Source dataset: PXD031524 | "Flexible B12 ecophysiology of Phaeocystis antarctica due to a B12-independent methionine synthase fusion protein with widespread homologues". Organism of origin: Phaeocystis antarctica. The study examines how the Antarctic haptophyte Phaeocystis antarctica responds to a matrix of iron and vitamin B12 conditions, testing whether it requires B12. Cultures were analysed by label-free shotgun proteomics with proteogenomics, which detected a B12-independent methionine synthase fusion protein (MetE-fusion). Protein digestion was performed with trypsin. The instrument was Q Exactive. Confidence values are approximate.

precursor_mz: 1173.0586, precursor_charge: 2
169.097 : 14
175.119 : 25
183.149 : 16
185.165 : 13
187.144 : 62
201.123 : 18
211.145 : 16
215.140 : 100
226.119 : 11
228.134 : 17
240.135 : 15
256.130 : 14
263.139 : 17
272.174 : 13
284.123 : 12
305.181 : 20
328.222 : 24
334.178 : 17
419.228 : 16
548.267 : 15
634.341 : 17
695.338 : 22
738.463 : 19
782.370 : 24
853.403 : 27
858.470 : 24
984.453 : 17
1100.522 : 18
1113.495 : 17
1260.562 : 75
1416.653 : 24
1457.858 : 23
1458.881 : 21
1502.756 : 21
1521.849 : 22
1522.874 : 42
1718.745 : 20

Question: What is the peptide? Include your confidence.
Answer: TIIWNGPM(ox)GVFEMASFENGTK
Conf.: 99%

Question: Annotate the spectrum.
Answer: 187.144 a2+, 215.140 b2+, 305.181 y3+, 328.222 b3+, 419.228 y4+, 548.267 y5+, 695.338 y6+, 782.370 y7+, 853.403 y8+, 984.453 y9+, 1113.495 y10+, 1260.562 y11+, 1416.653 y13+